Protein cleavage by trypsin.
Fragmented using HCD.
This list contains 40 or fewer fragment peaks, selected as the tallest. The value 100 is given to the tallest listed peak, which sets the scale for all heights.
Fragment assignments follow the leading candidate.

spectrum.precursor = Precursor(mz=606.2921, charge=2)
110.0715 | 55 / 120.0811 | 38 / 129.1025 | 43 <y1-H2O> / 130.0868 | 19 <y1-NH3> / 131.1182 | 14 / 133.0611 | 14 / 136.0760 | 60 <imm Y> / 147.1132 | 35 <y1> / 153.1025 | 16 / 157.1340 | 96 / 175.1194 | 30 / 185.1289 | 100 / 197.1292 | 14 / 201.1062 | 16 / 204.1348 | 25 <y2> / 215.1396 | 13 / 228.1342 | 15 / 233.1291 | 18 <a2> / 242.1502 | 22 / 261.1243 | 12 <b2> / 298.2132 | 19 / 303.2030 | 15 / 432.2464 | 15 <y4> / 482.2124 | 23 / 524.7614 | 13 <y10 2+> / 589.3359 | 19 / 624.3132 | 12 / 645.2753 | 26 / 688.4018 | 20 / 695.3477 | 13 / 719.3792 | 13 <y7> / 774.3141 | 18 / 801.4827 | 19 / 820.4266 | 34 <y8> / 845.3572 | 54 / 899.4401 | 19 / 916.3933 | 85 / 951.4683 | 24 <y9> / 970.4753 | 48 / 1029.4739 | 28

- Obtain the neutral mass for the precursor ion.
  Mass (neutral) 1210.570 Da, computed as (m/z − 1.00728) × 2.

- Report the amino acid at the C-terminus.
  Lysine, K.

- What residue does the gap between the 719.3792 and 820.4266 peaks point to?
  They sit 101.0474 apart, and that matches threonine (T) (residue mass 101.0477).

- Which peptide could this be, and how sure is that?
  1. YPMTGMVLN(+0.98)GK 95%

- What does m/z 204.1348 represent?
  The ion observed at m/z 204.1348 is y2. It represents the last 2 residues (GK), charge 1+.

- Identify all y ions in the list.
  y1, y2, y4, y7, y8, y9 and y10.